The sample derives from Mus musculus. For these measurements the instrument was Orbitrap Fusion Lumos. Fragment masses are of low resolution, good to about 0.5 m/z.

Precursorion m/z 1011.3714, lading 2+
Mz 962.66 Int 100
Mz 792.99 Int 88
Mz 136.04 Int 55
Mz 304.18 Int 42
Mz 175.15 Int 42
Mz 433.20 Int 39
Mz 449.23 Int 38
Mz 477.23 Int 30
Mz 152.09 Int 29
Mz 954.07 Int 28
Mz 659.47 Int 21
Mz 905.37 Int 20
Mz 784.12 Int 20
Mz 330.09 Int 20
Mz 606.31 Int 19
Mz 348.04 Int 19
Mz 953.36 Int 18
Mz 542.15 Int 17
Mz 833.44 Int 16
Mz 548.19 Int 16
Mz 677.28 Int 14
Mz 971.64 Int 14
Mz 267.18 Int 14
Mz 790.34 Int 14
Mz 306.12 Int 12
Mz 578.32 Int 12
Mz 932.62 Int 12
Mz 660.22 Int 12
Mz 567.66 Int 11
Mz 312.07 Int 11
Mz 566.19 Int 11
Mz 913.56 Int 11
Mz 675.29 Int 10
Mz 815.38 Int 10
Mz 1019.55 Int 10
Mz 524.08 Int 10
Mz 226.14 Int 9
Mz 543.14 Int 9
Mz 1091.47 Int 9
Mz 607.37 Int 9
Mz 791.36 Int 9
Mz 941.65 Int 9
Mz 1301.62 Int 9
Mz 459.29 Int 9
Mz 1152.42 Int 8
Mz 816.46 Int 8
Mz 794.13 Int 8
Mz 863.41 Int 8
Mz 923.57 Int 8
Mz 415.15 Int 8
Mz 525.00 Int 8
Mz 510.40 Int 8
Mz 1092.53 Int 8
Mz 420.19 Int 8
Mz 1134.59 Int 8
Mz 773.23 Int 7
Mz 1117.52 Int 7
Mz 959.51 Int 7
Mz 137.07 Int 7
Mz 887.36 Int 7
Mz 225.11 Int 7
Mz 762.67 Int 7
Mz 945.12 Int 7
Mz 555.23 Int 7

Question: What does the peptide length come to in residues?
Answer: A total of 16 residues.

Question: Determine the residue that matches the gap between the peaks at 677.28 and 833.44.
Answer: The separation is 156.16, consistent with arginine (R) at residue mass 156.10.

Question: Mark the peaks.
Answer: 175.15 (y1); 225.11 (b2); 304.18 (y2); 312.07 (a3); 415.15 (y3-H2O); 433.20 (y3); 449.23 (a4); 459.29 (b4-H2O); 477.23 (b4); 510.40 (y8²⁺); 548.19 (y4); 567.66 (y9²⁺); 578.32 (a5); 606.31 (b5); 607.37 (b5 iso1); 660.22 (y5-NH3); 675.29 (b6-H3PO4); 677.28 (y5); 773.23 (b6); 790.34 (b7-H3PO4); 791.36 (b7-H3PO4 iso1); 792.99 (y13-H3PO4²⁺); 815.38 (y6-H2O); 833.44 (y6); 905.37 (b8-H3PO4); 962.66 (precursor-H3PO4²⁺); 1019.55 (y8); 1091.47 (b10-H3PO4); 1092.53 (b10-H3PO4 iso1); 1117.52 (y9-NH3); 1134.59 (y9)

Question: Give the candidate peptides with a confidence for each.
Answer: [Gln->pyro-Glu]-QLDHES[Phospho]DDADREDEER
Probability: 99%

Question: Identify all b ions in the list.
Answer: b2, b4, b5 and b6.

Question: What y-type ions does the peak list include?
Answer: y1, y2, y3, y4, y5, y6, y8 and y9.

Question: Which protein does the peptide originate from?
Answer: DmX-like protein 2 (Dmxl2, Q8BPN8), residues 418 to 433.